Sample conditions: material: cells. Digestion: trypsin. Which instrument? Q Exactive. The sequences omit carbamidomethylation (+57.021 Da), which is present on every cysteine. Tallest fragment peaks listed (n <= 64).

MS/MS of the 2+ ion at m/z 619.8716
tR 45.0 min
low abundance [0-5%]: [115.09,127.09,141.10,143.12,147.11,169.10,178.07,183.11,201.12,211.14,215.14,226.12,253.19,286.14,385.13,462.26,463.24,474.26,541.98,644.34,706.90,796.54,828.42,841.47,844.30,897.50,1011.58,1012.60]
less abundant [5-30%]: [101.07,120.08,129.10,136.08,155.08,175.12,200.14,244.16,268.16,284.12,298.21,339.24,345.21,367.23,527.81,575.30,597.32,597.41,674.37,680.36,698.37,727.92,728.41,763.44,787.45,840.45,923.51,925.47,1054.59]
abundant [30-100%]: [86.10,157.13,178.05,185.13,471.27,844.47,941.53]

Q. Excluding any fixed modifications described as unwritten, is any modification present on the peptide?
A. No modifications to list.

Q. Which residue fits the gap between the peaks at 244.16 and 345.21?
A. The separation is 101.05, consistent with threonine (T) at residue mass 101.05.

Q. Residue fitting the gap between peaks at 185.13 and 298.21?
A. The gap is 113.08, which matches leucine or isoleucine (L/I), residue mass 113.08.

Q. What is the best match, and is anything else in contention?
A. ALLPGLVTETPK (99%)

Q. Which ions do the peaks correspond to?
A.
* 86.10 = imm. L/I
* 127.09 = internal-PG-CO
* 129.10 = y1-H2O
* 147.11 = y1
* 155.08 = internal-PG
* 157.13 = a2
* 183.11 = internal-VT-H2O
* 185.13 = b2
* 201.12 = internal-VT
* 211.14 = internal-LP
* 244.16 = y2
* 268.16 = internal-LPG
* 298.21 = b3
* 345.21 = y3
* 367.23 = internal-PGLV
* 462.26 = y9-H2O^2
* 471.27 = y9^2
* 474.26 = y4
* 527.81 = y10^2
* 575.30 = y5
* 597.32 = internal-PGLVTE
* 674.37 = y6
* 787.45 = y7
* 844.47 = y8
* 923.51 = y9-H2O
* 941.53 = y9